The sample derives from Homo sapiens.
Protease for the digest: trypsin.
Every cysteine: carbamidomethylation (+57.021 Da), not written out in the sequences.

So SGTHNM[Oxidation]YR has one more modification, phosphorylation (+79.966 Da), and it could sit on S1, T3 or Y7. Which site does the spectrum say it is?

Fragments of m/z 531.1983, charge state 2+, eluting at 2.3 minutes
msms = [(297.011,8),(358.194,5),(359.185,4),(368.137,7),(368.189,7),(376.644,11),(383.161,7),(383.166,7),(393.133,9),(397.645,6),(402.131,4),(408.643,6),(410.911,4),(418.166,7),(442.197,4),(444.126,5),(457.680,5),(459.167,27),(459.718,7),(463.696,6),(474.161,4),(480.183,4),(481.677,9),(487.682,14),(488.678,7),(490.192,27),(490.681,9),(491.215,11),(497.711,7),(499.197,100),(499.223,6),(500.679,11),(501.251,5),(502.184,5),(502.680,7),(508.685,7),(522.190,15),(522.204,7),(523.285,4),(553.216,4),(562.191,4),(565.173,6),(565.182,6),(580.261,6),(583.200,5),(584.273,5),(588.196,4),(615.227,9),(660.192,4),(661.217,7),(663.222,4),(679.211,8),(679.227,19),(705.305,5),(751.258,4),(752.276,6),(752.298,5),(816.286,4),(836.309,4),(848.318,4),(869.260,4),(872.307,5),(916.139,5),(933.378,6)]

The modified residue is Y7: SGTHNM[Oxidation]Y[Phospho]R. Evidence: b4+ at 383.166, y5++ at 408.643 and y4+ at 679.227. Fits Y7. Does not fit T3. Localization to Y7 is in line with y6++ at 459.167, y7++ at 487.682 and y4+ at 679.227; localization to S1 is not.

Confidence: almost certain, 99%
Assigned peaks:
565.182	y3+
679.227	y4+
816.286	y5+
408.643	y5++
459.167	y6++
487.682	y7++
383.166	b4+
615.227	y4-CH4SO+
661.217	y4-H2O+
376.644	y5-CH4SO++
480.183	b5-NH3+
869.260	b7-H2O+
499.197	parent-CH4SO++
522.190	parent-H2O++